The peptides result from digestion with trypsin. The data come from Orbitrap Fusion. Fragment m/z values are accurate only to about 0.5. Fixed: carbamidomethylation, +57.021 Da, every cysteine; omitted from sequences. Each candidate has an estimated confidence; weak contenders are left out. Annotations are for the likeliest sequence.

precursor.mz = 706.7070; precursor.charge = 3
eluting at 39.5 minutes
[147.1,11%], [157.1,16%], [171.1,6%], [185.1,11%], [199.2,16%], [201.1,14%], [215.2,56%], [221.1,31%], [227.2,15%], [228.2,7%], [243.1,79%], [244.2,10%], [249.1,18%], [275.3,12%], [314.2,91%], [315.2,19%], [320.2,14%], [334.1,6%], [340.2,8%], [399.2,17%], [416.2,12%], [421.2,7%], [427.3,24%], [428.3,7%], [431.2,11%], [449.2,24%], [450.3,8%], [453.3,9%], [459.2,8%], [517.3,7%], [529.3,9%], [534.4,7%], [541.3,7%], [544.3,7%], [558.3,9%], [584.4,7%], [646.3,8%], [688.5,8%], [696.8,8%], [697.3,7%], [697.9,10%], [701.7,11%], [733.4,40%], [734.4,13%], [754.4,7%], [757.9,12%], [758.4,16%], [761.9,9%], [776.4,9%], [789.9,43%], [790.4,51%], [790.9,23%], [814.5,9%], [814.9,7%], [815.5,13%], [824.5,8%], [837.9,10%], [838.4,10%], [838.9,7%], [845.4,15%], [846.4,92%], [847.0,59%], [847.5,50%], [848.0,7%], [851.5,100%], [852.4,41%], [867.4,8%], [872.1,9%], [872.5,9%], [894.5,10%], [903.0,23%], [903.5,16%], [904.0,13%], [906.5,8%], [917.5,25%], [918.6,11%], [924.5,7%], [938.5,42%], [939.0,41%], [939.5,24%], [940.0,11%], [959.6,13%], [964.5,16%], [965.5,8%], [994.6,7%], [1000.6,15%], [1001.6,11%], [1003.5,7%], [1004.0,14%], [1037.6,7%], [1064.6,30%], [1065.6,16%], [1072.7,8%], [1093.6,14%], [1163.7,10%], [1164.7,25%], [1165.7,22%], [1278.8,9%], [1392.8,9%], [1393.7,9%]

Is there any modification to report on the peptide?
Yes. To be listed: oxidation on M11.

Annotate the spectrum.
147.1 is y1 +K, 275.3 is y2 +K, 517.3 is y4 +EL, 646.3 is y5 +E, 733.4 is y6 +S, 917.5 is y8 +AI, 1064.6 is y9 +M(ox), 1163.7 is y10 +V, 1278.8 is y11 +D, 1392.8 is y12 +N, 696.8 is y12^2, 789.9 is y14^2 +GE, 903.0 is y16^2 +IL, 938.5 is y17^2 +A, 243.1 is b2 +IE, 314.2 is b3 +A, 427.3 is b4 +I, 1037.6 is b10-NH3, 215.2 is a2, 846.4 is y7 or y15^2, 428.3 is b4 isotope, 734.4 is y6 isotope, 918.6 is y8 isotope, 1065.6 is y9 isotope, 1393.7 is y12 isotope

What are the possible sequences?
IEAILGENDVM(ox)AISEELKK
Est. probability: 99%
Close rivals: nothing close

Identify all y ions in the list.
y1, y2, y4, y5, y6, y8, y9, y10, y11, y12, y14, y16 and y17.

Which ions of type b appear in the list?
b2, b3 and b4.